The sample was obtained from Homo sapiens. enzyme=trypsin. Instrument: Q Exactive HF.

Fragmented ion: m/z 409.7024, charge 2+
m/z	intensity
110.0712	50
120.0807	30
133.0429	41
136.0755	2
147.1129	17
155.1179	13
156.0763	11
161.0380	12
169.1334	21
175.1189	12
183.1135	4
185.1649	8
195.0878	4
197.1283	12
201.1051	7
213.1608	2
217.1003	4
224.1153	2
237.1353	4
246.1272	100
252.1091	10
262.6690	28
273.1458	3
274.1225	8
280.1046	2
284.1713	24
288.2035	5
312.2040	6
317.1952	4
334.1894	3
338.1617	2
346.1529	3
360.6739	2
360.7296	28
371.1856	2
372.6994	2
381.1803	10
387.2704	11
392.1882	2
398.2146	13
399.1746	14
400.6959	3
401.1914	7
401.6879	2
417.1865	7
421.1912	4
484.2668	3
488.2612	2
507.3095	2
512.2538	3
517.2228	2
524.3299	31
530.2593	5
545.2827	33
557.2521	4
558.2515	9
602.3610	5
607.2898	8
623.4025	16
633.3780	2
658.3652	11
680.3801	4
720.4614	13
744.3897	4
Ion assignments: 175.1189 = y1; 488.2612 = y4; 545.2827 = y5; 273.1458 = y5(2+); 658.3652 = y6; 274.1225 = b2; 133.0429 = a1; 246.1272 = a2; 400.6959 = p-H2O(2+); 401.1914 = p-NH3(2+)
First choice: C[Carbamidomethyl]IGQGQR
Confidence: high
Modifications: carbamidomethylation on C1 | Chemical formula: C31H55N13O11S | Precursor error: +4.6 ppm | Bonds covered: 4 of 6 | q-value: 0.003 | Protein's organism: Homo sapiens | Neutral mass: 817.390 Da | Stretches of unproven order: Q4-Q6